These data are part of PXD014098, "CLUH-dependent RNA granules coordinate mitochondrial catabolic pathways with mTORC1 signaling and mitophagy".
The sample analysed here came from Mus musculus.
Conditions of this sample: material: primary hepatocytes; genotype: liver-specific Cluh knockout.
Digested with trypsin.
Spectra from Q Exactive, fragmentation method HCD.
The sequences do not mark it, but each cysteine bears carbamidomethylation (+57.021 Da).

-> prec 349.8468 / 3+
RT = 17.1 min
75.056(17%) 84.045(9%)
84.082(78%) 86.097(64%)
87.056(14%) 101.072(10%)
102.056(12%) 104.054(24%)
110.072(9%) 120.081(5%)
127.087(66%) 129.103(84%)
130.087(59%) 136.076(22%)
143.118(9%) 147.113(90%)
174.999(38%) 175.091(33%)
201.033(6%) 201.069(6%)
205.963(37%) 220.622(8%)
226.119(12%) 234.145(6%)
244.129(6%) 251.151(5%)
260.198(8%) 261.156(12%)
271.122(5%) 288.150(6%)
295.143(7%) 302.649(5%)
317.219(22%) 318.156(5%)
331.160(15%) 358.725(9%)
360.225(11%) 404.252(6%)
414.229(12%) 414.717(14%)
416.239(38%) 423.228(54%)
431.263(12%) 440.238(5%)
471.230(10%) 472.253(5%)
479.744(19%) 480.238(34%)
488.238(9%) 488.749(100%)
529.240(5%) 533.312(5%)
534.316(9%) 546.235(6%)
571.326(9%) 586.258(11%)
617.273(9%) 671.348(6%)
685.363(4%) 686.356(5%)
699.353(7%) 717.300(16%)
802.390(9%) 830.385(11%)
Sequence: AMREENGLK
Match probability: 0.99
Elemental formula: C42H74N14O15S
Monoisotopic mass: 1046.5179 Da
Error: +0.7 ppm
Backbone bonds with an ion: 6 of 8
Neutral mass: 1046.519 Da
Annotation: 84.045 (imm(E-H2O)) | 84.082 (imm(K-NH3)) | 86.097 (imm(L/I)) | 87.056 (imm(N)) | 102.056 (imm(E)) | 104.054 (imm(M)) | 129.103 (y1-H2O) | 130.087 (y1-NH3) | 147.113 (y1) | 175.091 (a2) | 260.198 (y2) | 288.150 (internal MR) | 317.219 (y3) | 414.717 (y7-NH3++) | 423.228 (y7++) | 431.263 (y4) | 479.744 (y8-H2O++) | 480.238 (y8-NH3++) | 488.749 (y8++) | 529.240 (internal REEN) | 546.235 (internal MREE) | 617.273 (b5)